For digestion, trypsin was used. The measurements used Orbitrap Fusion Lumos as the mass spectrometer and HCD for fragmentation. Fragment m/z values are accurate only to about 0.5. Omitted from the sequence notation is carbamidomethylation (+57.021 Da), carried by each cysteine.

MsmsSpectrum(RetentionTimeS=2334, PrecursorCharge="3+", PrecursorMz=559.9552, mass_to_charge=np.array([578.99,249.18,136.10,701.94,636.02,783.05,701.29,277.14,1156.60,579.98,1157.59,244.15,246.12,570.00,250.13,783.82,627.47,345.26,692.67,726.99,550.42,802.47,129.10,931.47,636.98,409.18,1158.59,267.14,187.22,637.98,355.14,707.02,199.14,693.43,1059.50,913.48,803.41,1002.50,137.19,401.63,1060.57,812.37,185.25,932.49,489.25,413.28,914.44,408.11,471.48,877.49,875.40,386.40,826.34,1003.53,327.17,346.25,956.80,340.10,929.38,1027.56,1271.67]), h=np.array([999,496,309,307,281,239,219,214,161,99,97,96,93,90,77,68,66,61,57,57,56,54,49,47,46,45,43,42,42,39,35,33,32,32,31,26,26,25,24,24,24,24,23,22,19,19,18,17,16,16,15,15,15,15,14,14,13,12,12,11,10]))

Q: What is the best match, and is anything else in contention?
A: LYMNPGAESELKTPK - 0.99

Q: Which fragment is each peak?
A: y1-H2O (129.10), immonium Y (136.10), y2 (244.15), a2 (249.18), b2 (277.14), y3 (345.26), y7++ (401.63), y11-H2O++ (570.00), y11++ (578.99), y12++ (636.02), y13++ (701.29), y14++ (783.05), y7 (802.47), y7 iso1 (803.41), y8-H2O (913.48), y8-H2O iso1 (914.44), y8 (931.47), y8 iso1 (932.49), y9 (1002.50), y9 iso1 (1003.53), y10 (1059.50), y10 iso1 (1060.57), y11 (1156.60), y11 iso1 (1157.59)